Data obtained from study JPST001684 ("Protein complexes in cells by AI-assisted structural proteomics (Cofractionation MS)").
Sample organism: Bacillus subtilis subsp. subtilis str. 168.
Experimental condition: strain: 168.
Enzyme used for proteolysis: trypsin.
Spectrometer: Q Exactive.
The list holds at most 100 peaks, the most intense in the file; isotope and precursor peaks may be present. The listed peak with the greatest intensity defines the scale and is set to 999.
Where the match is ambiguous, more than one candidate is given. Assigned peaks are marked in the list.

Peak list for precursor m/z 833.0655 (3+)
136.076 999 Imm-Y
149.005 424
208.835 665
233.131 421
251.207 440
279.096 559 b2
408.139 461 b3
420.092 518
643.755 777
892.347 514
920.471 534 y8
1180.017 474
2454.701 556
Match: YDELM[Oxidation]LPENVDELTFSSTHLK
Probability correct: 0.60
Neutral mass: 2496.175 Da